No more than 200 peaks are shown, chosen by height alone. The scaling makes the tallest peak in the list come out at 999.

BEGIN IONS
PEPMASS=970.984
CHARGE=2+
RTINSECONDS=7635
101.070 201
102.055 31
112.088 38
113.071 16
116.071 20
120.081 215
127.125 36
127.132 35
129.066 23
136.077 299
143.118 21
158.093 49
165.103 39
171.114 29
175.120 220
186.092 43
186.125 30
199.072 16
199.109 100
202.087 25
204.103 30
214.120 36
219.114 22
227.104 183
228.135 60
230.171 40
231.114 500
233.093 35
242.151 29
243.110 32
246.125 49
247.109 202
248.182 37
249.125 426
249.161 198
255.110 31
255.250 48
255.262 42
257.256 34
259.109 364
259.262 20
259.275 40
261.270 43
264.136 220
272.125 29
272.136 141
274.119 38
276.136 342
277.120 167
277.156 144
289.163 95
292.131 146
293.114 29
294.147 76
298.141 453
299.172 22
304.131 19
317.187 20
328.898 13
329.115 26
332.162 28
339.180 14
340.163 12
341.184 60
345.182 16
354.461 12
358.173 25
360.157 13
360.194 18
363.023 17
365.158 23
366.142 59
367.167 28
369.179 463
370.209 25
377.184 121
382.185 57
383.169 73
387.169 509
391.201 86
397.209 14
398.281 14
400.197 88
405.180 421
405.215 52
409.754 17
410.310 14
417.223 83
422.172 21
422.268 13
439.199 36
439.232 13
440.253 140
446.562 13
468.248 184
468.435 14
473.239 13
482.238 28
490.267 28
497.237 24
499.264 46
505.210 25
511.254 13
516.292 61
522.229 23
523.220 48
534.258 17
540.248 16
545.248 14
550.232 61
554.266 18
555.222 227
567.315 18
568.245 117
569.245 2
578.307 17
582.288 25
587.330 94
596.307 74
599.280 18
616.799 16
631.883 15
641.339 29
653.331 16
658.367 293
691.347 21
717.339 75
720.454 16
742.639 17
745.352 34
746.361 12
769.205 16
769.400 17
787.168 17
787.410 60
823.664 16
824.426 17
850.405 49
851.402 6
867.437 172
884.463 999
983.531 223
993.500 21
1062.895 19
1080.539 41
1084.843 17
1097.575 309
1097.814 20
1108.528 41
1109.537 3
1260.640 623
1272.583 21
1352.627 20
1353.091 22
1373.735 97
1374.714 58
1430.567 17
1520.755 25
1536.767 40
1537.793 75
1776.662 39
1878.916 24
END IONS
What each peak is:
a1: 102.055
immonium R-NH3: 112.088
immonium F: 120.081
reporter: 127.125
reporter: 127.132
immonium Y: 136.077
internal AV-CO: 143.118
y1-NH3: 158.093
internal AV: 171.114
y1: 175.120
internal NV-CO: 186.125
internal PE-CO: 199.109
internal NV: 214.120
internal PE: 227.104
internal VQ: 228.135
internal AAV: 242.151
internal QN: 243.110
a2: 249.125
internal YI-CO: 249.161
b2-H2O: 259.109
internal QY-CO: 264.136
internal EAA: 272.125
y2-NH3: 272.136
internal FQ: 276.136
b2: 277.120
internal YI: 277.156
y2: 289.163
internal QY: 292.131
internal PEA: 298.141
internal AVQ: 299.172
internal PEAA: 369.179
internal AAVQ: 370.209
a3: 377.184
b3-H2O: 387.169
internal IYN: 391.201
internal VPEA: 397.209
y3-NH3: 400.197
b3: 405.180
internal QYI: 405.215
y3: 417.223
internal FQY: 439.199
internal PEAAV: 468.248
internal IYNV: 490.267
y4-NH3: 499.264
y4: 516.292
a4: 540.248
b4-H2O: 550.232
internal YIYN: 554.266
b4: 568.245
b4 iso1: 569.245
y5: 587.330
internal PEAAVQ: 596.307
y6-NH3: 641.339
y6: 658.367
y7-H2O: 769.400
y7: 787.410
y8-NH3: 867.437
y8: 884.463
y9: 983.531
y10: 1097.575
y11: 1260.640
y12: 1373.735
Leading candidate: EFQYIYNVPEAAVQNR
Posterior probability: 0.99
Modified residues: none
Monoisotopic mass: 1939.9428 Da
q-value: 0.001
Taxon: Mytilus galloprovincialis

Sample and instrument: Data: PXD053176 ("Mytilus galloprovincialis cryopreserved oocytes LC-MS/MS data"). The sample under study is from Mytilus galloprovincialis. Experimental condition: material: oocytes; multiplexed conditions: seawater control, DMSO 1.5 M, ethylene glycol 1.5 M, each cryoprotectant with flash freezing or monitored slow freezing; fraction: 8. Protein cleavage by trypsin. Mass spectrometer: LTQ Orbitrap Elite.